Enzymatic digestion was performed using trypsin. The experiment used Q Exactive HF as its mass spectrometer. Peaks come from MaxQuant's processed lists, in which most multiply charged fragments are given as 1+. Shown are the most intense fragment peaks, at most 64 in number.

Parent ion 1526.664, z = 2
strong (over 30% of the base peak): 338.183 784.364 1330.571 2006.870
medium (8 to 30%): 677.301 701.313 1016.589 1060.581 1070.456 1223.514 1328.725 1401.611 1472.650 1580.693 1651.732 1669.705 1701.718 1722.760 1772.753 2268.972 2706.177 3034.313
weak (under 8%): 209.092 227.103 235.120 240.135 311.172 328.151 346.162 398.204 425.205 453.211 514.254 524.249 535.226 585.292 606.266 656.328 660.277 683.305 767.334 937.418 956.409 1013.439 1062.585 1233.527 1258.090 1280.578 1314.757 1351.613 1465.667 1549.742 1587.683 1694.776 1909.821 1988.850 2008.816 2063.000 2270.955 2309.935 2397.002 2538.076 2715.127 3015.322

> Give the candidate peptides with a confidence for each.
(+42.01)-TTTPAAASSTDPHANDAAPYGGGDPYADYR
Confidence: 99%

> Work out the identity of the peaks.
338.18,y2
453.21,y3
524.25,y4
784.36,y6
956.41,y8
1013.44,y9
1070.46,y10
1233.53,y11
1330.57,y12
1401.61,y13
1472.65,y14
1587.68,y15
1701.72,y16
1772.75,y17
1909.82,y18
2006.87,y19
2397.00,y23
346.16,b3
514.25,b5
585.29,b6
656.33,b7
1280.58,b13
1351.61,b14
1465.67,b15
1580.69,b16
1651.73,b17
1722.76,b18
2268.97,b24
2715.13,b28
767.33,y6-NH3
1988.85,y19-H2O
227.10,b2-H2O
328.15,b3-H2O
425.21,b4-H2O
1694.78,a18
235.12,int. PH
240.14,int. PAA
311.17,int. PAAA
398.20,int. PAAAS
535.23,int. PHAND
606.27,int. PHANDA

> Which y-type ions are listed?
y2, y3, y4, y6, y8, y9, y10, y11, y12, y13, y14, y15, y16, y17, y18, y19 and y23.

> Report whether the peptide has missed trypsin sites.
None were missed.